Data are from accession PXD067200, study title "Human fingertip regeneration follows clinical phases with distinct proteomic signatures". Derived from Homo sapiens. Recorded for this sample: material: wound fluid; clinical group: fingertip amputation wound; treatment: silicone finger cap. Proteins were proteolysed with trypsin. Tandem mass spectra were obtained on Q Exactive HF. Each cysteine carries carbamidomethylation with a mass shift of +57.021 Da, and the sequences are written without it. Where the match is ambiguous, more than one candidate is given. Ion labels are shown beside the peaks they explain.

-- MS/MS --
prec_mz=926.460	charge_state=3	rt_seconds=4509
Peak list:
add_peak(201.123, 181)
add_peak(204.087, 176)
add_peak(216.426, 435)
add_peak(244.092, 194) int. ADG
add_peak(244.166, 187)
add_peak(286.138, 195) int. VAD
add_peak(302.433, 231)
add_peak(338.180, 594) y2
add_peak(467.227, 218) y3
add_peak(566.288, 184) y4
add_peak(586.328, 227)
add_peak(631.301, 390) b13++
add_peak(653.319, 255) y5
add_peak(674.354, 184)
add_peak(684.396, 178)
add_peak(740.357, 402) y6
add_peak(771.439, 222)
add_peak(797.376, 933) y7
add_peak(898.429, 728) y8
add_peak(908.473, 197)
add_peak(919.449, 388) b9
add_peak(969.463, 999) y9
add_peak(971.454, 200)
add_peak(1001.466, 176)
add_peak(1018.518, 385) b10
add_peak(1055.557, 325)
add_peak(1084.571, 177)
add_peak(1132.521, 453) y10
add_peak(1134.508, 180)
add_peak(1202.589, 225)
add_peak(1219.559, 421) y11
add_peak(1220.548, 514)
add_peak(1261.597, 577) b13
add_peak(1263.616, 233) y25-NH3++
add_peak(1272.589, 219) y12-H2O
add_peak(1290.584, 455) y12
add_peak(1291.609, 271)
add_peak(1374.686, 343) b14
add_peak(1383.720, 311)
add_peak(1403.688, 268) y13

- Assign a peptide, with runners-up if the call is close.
  HPPVVM[Oxidation]NGAVADGILASYATGSSVEYR, probability 99%

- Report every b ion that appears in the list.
  b9, b10, b13 and b14.